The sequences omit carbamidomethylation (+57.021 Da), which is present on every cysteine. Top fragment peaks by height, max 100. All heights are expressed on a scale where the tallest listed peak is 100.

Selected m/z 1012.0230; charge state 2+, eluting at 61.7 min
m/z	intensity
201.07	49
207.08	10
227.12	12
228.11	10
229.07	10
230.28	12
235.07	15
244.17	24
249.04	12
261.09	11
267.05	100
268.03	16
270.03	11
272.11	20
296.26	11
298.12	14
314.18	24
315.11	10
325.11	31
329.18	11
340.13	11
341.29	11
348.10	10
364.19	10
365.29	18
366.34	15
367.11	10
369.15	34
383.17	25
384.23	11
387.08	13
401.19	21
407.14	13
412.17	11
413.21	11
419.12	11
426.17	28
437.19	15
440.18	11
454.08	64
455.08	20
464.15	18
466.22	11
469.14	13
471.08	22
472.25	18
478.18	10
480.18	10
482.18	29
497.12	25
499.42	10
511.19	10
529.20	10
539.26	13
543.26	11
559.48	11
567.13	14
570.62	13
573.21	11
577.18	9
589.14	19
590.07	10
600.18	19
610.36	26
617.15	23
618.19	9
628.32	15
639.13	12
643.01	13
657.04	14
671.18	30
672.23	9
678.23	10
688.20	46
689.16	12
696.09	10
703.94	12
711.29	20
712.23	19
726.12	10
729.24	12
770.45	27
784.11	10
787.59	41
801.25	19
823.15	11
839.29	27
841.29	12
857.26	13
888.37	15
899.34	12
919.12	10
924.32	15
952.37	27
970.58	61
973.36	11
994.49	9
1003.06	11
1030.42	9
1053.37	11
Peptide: EAISVGATQLPLNEYAVTF (prob. 99%)
Modifications: none | Molecular formula: C92H143N21O30 | Cleavages seen: 7 of 18 | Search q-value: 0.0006 | Protein's organism: Bacillus subtilis | Cleavage: one end was not made by the enzyme
Interpreted peaks: b(2) = 201.07, y(2) = 267.05, b(3) = 314.18, b(4)-H2O = 383.17, b(4) = 401.19, y(4) = 437.19, b(5)-H2O = 482.18, b(6)-H2O = 539.26, b(7)-H2O = 610.36, b(7) = 628.32, y(6)-H2O or b(8)-H2O = 711.29, y(6) or b(8) = 729.24, b(10) = 970.58, precursor-H2O++ = 1003.06

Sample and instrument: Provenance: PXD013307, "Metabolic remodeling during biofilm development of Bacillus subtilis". The material is from Bacillus subtilis subsp. subtilis NCIB 3610 = ATCC 6051 = DSM 10. The sample: strain: NCIB 3610; material: pellicle biofilm cells; time: 28 h. Digestion was done with trypsin. How were the ions fragmented? By HCD. MS2 resolution: low (0.5 m/z tolerance).